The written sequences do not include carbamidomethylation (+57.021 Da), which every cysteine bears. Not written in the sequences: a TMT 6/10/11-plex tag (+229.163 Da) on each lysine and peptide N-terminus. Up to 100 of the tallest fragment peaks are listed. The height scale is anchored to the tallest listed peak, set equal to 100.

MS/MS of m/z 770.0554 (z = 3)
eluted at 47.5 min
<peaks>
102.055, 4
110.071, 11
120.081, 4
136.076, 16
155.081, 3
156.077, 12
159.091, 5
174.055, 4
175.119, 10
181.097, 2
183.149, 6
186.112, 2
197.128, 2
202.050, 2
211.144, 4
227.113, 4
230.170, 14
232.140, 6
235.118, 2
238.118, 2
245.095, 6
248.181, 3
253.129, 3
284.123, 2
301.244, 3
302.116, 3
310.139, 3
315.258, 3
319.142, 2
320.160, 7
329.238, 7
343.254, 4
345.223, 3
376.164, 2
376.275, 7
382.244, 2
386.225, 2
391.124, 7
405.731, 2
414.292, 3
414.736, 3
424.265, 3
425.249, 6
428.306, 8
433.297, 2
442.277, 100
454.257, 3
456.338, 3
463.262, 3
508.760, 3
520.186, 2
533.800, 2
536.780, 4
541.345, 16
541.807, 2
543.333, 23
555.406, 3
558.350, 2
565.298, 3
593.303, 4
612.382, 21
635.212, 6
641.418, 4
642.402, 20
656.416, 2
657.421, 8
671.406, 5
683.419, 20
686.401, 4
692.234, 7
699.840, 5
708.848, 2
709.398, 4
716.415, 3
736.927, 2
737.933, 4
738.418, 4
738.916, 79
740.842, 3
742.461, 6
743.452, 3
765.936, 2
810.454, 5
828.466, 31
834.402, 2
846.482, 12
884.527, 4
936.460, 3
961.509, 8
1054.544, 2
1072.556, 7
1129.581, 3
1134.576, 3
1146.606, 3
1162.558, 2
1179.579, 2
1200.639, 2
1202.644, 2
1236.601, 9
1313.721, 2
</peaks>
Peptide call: VVDVEGPM[+15.9949]GW[+31.9898]DYAAVPLGR [highly likely]
Modifications: oxidation on M8 and dioxidation on W10 | Formula: C100[13C]4H159N24[15N]O32S | Theoretical neutral mass: 2307.1408 Da | Precursor mass error: +1.5 ppm | Share of listed intensity explained: 59% | Cleavages seen: 16 of 18 | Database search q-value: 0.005 | Source protein: Bacteriocin (DQK91_03030, A0A6P1ZMJ8) | Location: 36-54 | Species: Oceanidesulfovibrio marinus | Precursor neutral mass: 2307.144 Da | Stretches of unproven order: E5-G6, P7-M8
What each peak is:
ion	m/z
imm E	102.055
imm Y	136.076
int(GP)	155.081
imm W	159.091
y1	175.119
int(PL-28)	183.149
int(VP)	197.128
int(PL)	211.144
tag ion	230.170
y2	232.140
int(PM[+15.9949])	245.095
int(EGP)	284.123
a1	301.244
int(GPM[+15.9949])	302.116
b1	329.238
y3	345.223
int(GW[+31.9898]D)	391.124
y4-18	424.265
y4-17	425.249
b2	428.306
y4	442.277
int(PM[+15.9949]GW[+31.9898])	520.186
y5	541.345
b3	543.333
y6	612.382
int(PM[+15.9949]GW[+31.9898]D)	635.212
b4	642.402
y7	683.419
y13-64^2	708.848
y13^2	740.842
b6-18	810.454
b6	828.466
y8	846.482
y9	961.509
b8-18	1054.544
b8	1072.556
b9	1129.581
y10-17	1162.558
y10	1179.579
y11	1236.601

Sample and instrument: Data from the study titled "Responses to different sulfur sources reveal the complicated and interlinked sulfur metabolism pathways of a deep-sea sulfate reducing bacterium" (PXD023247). Sample: Oceanidesulfovibrio marinus. The sample: run type: fraction series; strain: CS1; material: cells. Digestion: trypsin. Note that the data were acquired on Q Exactive Plus with HCD fragmentation.